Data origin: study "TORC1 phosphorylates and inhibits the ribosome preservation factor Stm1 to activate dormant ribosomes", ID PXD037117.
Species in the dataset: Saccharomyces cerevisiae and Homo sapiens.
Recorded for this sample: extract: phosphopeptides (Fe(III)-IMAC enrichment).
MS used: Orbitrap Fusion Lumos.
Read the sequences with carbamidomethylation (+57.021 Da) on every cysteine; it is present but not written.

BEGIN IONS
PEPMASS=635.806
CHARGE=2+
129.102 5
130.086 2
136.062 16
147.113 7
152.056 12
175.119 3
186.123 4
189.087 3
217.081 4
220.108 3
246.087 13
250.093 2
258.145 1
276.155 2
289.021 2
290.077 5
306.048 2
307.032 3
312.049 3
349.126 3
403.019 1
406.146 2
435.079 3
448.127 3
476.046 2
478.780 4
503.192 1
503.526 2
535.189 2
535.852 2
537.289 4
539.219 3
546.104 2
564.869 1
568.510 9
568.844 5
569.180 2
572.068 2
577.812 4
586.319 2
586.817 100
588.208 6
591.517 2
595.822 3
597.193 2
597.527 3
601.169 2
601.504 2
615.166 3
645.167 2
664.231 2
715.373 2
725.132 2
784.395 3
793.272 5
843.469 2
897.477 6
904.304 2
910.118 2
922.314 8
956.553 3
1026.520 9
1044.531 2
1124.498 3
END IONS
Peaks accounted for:
  129.102 y1-H2O
  130.086 y1-NH3
  147.113 y1
  189.087 a2
  217.081 b2
  258.145 y2-H2O
  276.155 y2
  478.780 y8-H3PO4(2+)
  586.319 y5-H3PO4
  586.817 p-H3PO4(2+)
  715.373 b6
  784.395 b7-H3PO4
  843.469 y7-H3PO4
  897.477 b8-H3PO4
  956.553 y8-H3PO4
  1026.520 b9-H3PO4
  1124.498 b9
Candidate peptides:
1) SELTRQS[Phospho]LEK: almost certain, 98%
PTMs: phosphorylation on S7 | Calculated mass: 1269.5966 Da | Neutral mass: 1269.597 Da | Stretches of unproven order: S1-E2, L3-Q6, S7-L8